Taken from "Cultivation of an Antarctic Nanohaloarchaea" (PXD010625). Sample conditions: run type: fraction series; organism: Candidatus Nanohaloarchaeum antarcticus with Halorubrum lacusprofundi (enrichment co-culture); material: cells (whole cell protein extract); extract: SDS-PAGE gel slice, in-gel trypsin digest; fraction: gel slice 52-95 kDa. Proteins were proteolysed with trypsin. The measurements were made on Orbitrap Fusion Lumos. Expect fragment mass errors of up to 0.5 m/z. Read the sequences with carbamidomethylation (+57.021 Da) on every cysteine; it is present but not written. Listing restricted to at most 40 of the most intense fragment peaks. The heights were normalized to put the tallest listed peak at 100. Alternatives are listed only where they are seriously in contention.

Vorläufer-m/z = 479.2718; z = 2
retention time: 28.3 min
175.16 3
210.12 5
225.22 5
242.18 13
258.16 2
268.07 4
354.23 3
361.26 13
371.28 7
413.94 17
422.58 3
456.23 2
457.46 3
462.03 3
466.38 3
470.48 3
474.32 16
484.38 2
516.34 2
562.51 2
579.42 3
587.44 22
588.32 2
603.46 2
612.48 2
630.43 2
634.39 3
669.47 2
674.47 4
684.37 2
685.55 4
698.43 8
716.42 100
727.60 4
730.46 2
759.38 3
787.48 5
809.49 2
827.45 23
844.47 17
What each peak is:
mz,ion
175.16,y1 +R
361.26,y3 +GE
474.32,y4 +L
587.44,y5 +L
716.42,y6 +E
844.47,y7 +Q
242.18,b2 +LQ
371.28,b3 +E
484.38,b4 +L
698.43,y6-H2O
827.45,y7-NH3
413.94,y7-H2O(2+)
225.22,b2-NH3
354.23,b3-NH3
466.38,b4-H2O
579.42,b5-H2O
470.48,p-H2O(2+)
588.32,y5 13C
Proposed peptide: LQELLGER
Estimated probability: 0.99
PTMs: none | Molecular formula: C41H72N12O14 | Precursor error: -0.1 ppm | Matched intensity: 81% | Observed mass: 956.529 Da | Order not fixed by the main ion series: G6-E7